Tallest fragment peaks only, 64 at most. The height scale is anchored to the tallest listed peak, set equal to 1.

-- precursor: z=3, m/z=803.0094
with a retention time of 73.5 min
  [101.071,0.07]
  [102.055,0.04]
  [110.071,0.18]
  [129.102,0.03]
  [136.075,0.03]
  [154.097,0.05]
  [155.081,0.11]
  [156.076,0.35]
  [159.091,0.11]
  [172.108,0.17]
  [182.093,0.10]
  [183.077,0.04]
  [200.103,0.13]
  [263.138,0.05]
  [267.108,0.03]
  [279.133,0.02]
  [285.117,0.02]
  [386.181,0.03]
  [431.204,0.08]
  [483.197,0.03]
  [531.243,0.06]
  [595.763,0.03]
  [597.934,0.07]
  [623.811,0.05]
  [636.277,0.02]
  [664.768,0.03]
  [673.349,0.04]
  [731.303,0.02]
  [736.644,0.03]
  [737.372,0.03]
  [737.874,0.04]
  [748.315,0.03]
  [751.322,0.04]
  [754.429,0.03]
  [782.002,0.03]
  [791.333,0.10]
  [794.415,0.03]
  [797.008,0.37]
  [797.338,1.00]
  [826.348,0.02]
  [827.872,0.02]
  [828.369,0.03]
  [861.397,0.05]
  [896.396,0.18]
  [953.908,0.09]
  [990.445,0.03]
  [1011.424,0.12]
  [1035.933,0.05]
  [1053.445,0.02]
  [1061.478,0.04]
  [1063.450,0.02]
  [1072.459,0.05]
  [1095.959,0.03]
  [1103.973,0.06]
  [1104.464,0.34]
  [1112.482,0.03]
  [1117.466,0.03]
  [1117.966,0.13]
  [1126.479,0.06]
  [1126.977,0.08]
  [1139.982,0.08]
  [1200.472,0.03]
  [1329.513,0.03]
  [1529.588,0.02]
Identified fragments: y1 +H 156.076; y2 +E 285.117; y5 +RFC[Carbamidomethyl] 748.315; y6 +I 861.397; y6²⁺ 431.204; y7 +E 990.445; y8 +A 1061.478; y8²⁺ 531.243; y9²⁺ +E 595.763; y15²⁺ 896.396; y16²⁺ +D 953.908; y17²⁺ +D 1011.424; y18²⁺ +W 1104.464; y18³⁺ 736.644; y19²⁺ +A 1139.982; b2 +QA 200.103; b3 +W 386.181; b19²⁺ 1126.479; y2-H2O 267.108; y18-NH3²⁺ 1095.959; b2-H2O 182.093; b2-NH3 183.077; b4-H2O 483.197; b7-NH3 826.348; b11-NH3 1200.472; b12-NH3 1329.513; b12-H2O²⁺ 664.768; b14-NH3 1529.588; b18-NH3²⁺ 1053.445; b19-H2O²⁺ 1117.466; b19-NH3²⁺ 1117.966; a1 101.071; a2 172.108; prec-H2O³⁺ 797.008; prec-NH3³⁺ 797.338; immonium E 102.055; immonium H 110.071; immonium W 159.091; b19²⁺+i 1126.977
ID: QAWDDARMGGEEAEIRFC[Carbamidomethyl]EH
ID confidence: secure
Runners-up: nothing close
PTMs: carbamidomethylation on C18; Chemical formula: C100H147N31O35S2; Monoisotopic mass: 2406.0117 Da; Taxon: Homo sapiens; Observed mass: 2406.006 Da; Order not shown by the fragments: A6-E11, R16-C18

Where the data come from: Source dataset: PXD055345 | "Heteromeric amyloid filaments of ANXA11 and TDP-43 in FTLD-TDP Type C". Material from Homo sapiens was analysed. The sample: material: prefrontal cortex, sarkosyl-insoluble filament extract; clinical group: FTLD-TDP type C; extract: sarkosyl-insoluble, chymotrypsin digest; fraction: 2. Cleaved with chymotrypsin. Tandem mass spectra were obtained on Q Exactive Plus by means of HCD fragmentation.